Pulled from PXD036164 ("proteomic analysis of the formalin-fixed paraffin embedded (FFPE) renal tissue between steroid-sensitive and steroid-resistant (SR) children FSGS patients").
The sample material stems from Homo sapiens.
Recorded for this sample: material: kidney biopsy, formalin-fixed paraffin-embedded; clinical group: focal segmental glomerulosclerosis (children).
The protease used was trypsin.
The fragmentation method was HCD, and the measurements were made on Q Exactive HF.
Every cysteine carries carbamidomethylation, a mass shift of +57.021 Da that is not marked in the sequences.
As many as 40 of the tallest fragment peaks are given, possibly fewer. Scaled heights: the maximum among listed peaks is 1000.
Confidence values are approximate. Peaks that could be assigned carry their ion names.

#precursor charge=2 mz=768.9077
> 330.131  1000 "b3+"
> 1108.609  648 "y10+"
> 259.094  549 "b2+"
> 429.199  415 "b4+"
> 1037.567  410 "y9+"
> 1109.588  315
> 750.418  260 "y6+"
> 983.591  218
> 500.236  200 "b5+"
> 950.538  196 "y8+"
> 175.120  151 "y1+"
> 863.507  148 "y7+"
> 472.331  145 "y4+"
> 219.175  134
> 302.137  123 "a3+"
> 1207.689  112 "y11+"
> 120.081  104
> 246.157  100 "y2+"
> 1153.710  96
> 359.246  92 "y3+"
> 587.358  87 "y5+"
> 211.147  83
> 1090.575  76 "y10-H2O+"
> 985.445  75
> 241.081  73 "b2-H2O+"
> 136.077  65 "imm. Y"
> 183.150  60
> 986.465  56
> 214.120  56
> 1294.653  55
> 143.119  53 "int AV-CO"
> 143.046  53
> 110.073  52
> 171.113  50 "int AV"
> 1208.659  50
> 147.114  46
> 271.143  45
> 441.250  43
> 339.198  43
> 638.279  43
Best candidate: [Formyl]-TEAVASSLYDILAR, probable
Mods: formylation on the N-terminus
Formula: C67H109N17O24
Monoisotopic mass: 1535.7831 Da
Protein match: Beta-galactosidase (GLB1, P16278)
Location: 286-299